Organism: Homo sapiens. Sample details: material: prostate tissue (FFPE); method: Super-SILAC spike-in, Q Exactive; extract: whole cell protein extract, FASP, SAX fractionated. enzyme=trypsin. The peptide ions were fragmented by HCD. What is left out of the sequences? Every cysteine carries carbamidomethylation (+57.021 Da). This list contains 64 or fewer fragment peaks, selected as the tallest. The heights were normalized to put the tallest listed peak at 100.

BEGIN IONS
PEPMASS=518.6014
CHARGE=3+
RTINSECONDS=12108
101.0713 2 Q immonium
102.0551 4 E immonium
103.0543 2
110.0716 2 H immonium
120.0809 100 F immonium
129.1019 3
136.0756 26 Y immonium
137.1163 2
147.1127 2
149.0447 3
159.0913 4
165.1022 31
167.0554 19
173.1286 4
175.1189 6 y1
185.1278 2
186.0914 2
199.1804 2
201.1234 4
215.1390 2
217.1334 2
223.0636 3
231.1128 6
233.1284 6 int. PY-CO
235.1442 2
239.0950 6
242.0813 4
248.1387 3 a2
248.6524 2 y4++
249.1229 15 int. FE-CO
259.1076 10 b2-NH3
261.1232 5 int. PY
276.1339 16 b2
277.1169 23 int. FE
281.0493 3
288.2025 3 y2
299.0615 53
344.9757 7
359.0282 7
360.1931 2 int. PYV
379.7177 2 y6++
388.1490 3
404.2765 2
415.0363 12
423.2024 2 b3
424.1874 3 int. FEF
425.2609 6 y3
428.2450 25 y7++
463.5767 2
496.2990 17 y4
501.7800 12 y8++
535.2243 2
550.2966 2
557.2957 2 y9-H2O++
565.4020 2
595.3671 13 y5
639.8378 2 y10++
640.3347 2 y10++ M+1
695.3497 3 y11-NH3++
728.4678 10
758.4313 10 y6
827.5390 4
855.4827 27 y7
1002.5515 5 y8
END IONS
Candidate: FQFEFPYVAHLR (almost certain, 99%)
Mods: none
Chemical formula: C77H104N18O17
Matched intensity: 63%
Cleavages seen: 10 of 11
From protein: PR domain zinc finger protein 8 (PRDM8, Q9NQV8)
Residues: 164-175
Order not shown by the fragments: F1-Q2